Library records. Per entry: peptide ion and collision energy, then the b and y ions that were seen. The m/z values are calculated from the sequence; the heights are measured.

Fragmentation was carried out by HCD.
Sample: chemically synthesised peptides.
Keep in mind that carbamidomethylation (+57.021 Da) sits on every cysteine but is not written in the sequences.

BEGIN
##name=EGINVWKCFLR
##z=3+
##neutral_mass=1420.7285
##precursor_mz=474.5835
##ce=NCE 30
# Peak m/z | height | Annotation
175.119 | 19 | y1+
288.203 | 13 | y2+
298.155 | 18 | y4++
362.202 | 26 | y5++
435.271 | 28 | y3+
455.242 | 60 | y6++
504.776 | 35 | y7++
561.797 | 52 | y8++
595.302 | 100 | y4+
618.340 | 8 | y9++
646.850 | 11 | y10++
723.397 | 45 | y5+
909.476 | 32 | y6+
END

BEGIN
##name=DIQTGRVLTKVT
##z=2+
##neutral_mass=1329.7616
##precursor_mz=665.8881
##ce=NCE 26
# Peak m/z | height | Annotation
219.134 | 5 | y2+
229.118 | 4 | b2+
347.229 | 4 | y3+
357.177 | 4 | b3+
448.277 | 4 | y4+
458.225 | 2 | b4+
492.777 | 1 | b9++
551.833 | 8 | y10++
556.825 | 9 | b10++
606.359 | 100 | b11++
608.375 | 8 | y11++
770.416 | 2 | b7+
873.552 | 2 | y8+
883.500 | 11 | b8+
974.599 | 4 | y9+
984.547 | 14 | b9+
1102.658 | 2 | y10+
1112.642 | 8 | b10+
END

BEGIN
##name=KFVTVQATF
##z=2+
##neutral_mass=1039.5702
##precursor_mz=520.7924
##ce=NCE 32
# Peak m/z | height | Annotation
166.086 | 100 | y1+
267.134 | 48 | y2+
276.171 | 5 | b2+
288.181 | 2 | b5++
338.171 | 2 | y3+
352.211 | 12 | b6++
375.239 | 18 | b3+
387.729 | 4 | b7++
438.253 | 5 | b8++
466.230 | 4 | y4+
476.287 | 14 | b4+
575.355 | 36 | b5+
703.414 | 28 | b6+
774.451 | 35 | b7+
875.499 | 13 | b8+
END

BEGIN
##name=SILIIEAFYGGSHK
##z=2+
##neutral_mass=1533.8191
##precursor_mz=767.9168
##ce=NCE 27
# Peak m/z | height | Annotation
147.113 | 3 | y1+
201.123 | 43 | b2+
284.172 | 4 | y2+
314.207 | 100 | b3+
371.204 | 3 | y3+
427.292 | 47 | b4+
428.225 | 5 | y4+
485.247 | 15 | y5+
498.233 | 2 | y9++
540.376 | 8 | b5+
554.775 | 10 | y10++
611.317 | 15 | y11++
648.310 | 17 | y6+
667.859 | 27 | y12++
669.418 | 4 | b6+
740.455 | 4 | b7+
795.378 | 25 | y7+
866.416 | 30 | y8+
887.524 | 2 | b8+
995.458 | 52 | y9+
1108.542 | 63 | y10+
1221.626 | 19 | y11+
1334.710 | 8 | y12+
END